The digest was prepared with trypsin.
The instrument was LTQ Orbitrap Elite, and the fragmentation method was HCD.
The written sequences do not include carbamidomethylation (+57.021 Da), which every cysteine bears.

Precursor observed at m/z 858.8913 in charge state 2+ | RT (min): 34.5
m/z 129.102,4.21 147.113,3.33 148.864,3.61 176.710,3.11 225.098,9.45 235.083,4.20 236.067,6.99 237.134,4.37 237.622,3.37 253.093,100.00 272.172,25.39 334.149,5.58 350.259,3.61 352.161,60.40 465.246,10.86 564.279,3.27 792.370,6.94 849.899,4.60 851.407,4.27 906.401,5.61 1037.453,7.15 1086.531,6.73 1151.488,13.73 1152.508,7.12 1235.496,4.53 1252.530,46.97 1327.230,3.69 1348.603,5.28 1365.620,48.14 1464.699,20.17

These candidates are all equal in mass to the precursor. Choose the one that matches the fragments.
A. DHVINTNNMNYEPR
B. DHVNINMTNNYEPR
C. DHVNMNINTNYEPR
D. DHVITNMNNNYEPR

DHVITNMNNNYEPR, choice D. Series b and y, matched ions: 9 for A, 7 for B, 6 for C and 12 for D.

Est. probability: 0.99
Fragment ions: y2 = 272.17, y4 = 564.28, y6 = 792.37, y7 = 906.40, y8 = 1037.45, y9 = 1151.49, y10 = 1252.53, y11 = 1365.62, y12 = 1464.70, b2 = 253.09, b3 = 352.16, b4 = 465.25, y10-17 = 1235.50, y11-17 = 1348.60, b2-18 = 235.08, b3-18 = 334.15, a2 = 225.10, p-18(2+) = 849.90, internal HV = 237.13